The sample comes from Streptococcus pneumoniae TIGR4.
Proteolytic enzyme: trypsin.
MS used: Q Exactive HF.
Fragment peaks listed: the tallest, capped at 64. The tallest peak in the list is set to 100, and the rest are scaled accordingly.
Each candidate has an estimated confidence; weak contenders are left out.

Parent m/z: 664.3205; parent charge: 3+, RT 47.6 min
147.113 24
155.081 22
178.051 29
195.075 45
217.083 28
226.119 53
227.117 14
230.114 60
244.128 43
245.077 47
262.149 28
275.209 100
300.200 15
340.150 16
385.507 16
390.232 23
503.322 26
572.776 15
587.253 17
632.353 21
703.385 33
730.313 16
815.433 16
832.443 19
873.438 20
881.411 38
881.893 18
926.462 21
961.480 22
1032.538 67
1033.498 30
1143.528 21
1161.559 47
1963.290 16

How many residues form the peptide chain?
Length: 17 residues.

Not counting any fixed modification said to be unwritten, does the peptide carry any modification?
No, nothing to report.

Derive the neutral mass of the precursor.
Taking the proton mass 1.00728 off the m/z and then multiplying by 3 gives 1989.940 Da.

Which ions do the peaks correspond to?
147.11  y1
275.21  y2
390.23  y3
503.32  y4
632.35  y5
703.39  y6
832.44  y7
961.48  y8
1032.54  y9
1161.56  y10
881.41  y15++
230.11  b2
572.78  y10-NH3++
217.08  int(DE-CO)
244.13  int(DK)
245.08  int(DE)

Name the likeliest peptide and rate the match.
TQDELDKEAEEAELDKK
Certainty: 0.99